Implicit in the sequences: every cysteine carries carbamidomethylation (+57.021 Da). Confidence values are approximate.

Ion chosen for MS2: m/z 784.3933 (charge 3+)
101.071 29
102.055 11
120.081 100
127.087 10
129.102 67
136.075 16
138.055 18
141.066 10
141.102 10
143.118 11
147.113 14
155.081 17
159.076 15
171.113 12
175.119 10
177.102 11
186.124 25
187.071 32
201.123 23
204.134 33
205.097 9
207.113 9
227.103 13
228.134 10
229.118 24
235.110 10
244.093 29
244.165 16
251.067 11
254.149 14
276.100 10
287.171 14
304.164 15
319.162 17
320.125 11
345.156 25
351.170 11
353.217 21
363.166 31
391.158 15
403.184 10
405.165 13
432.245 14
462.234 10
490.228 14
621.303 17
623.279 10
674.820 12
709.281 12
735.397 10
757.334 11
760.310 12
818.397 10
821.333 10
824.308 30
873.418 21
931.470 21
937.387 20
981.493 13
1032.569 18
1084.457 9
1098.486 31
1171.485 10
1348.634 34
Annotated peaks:
101.071  imm(Q)
102.055  imm(E)
120.081  imm(F)
129.102  y1-18
147.113  y1
159.076  a2
186.124  y2-18
187.071  b2
204.134  y2
244.093  b3
287.171  int. TGK
304.164  int. GFV
319.162  y3
320.125  int. DGF
363.166  a4
391.158  b4
432.245  y4
462.234  a5
490.228  b5
674.820  y13^2
735.397  y7
818.397  b8
873.418  y17-17^2
931.470  y18^2
1348.634  y13
Match: ADGFVVQTGKPEGDSQGFVLDGK
How sure: strong, 90%
PTMs: none | Monoisotopic mass: 2350.1441 Da | Precursor error: +5.9 ppm | Backbone bonds with an ion: 11 of 22 | Neutral mass: 2350.158 Da | Residues whose order the peaks leave open: A1-D2, V6-T8, G9-K10, P11-Q16, G17-V19

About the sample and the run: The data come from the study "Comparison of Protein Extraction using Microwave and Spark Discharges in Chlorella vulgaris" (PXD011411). In terms of species, the sample is from Chlorella vulgaris. Conditions of this sample: material: whole cells; treatment: spark discharge; extract: pellet; time: directly processed. Protease: trypsin. Data were collected with HCD fragmentation on Q Exactive.